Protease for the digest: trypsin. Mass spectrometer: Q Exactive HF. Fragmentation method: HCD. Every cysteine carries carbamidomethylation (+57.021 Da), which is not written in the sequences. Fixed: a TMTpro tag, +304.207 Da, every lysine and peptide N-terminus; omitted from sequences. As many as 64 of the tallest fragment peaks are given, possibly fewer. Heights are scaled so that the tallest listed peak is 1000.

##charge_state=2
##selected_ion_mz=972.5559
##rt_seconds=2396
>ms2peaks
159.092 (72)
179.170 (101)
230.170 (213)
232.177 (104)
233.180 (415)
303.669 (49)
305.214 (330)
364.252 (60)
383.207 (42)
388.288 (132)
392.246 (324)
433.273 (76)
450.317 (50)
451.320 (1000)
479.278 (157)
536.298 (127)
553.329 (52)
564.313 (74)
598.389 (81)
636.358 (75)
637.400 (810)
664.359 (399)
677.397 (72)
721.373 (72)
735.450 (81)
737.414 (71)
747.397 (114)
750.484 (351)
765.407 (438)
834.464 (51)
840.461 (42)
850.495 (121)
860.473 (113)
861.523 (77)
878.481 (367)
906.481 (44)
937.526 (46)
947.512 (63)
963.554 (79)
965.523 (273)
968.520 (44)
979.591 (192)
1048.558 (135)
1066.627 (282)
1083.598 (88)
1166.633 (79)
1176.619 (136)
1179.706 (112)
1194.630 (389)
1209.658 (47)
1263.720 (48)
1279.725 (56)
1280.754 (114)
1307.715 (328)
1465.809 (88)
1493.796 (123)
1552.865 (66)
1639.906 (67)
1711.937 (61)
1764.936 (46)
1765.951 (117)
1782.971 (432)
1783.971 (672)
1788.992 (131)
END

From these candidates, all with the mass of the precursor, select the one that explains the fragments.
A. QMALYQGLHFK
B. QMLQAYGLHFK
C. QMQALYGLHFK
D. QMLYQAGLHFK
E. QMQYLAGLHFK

Answer: D (QMLYQAGLHFK).

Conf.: secure, 99%
Matched peaks:
305.214,tag ion
433.273,b1
451.320,y1
564.313,b2
598.389,y2
677.397,b3
735.450,y3
747.397,b10²⁺
840.461,b4
963.554,precursor-H2O²⁺
968.520,b5
1209.658,b8
1493.796,b10